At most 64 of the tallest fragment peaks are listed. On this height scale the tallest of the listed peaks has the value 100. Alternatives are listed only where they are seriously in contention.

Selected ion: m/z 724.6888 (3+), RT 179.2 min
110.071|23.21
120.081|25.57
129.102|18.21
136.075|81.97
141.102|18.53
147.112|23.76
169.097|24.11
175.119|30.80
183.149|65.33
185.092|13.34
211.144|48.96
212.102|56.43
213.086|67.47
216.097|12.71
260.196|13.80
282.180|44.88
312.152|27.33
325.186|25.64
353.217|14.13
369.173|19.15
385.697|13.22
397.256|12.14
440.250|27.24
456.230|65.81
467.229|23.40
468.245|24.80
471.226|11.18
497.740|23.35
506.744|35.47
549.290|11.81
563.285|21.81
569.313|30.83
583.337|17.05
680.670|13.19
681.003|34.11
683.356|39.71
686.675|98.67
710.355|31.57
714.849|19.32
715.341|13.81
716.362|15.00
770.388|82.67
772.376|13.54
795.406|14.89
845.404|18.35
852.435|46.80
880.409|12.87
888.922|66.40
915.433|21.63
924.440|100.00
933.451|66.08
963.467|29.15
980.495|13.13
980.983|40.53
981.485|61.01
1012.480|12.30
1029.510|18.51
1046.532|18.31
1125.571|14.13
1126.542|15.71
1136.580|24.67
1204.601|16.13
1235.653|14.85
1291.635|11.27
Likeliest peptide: [Carbamyl]-APLASFNHSSALYSNLSGHR
Probability: 99%
Formula: C94H142N30O30
Theoretical neutral mass: 2171.0508 Da
Cleavages seen: 15 of 19
Source protein: Synemin (SYNM, O15061)
Organism: Homo sapiens
Observed mass: 2171.045 Da
Order not fixed by the main ion series: F6-N7, S10-A11, S17-H19
Peak labels: 175.119: y1, 456.230: y4, 569.313: y5, 683.356: y6, 770.388: y7, 385.697: y7²⁺, 933.451: y8, 467.229: y8²⁺, 1046.532: y9, 1204.601: y11, 1291.635: y12, 714.849: y13²⁺, 845.404: y15²⁺, 888.922: y16²⁺, 924.440: y17²⁺, 980.983: y18²⁺, 1029.510: y19²⁺, 686.675: y19³⁺, 212.102: b2, 325.186: b3, 915.433: y8-H2O, 880.409: y16-NH3²⁺, 183.149: internal PL-CO, 211.144: internal PL, 282.180: internal PLA, 110.071: imm(H), 120.081: imm(F), 136.075: imm(Y), 981.485: y18²⁺ isotope

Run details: This one is from Homo sapiens. Sample conditions: material: cell line; strain: 59M. The sample was digested using trypsin. Fragmented using HCD.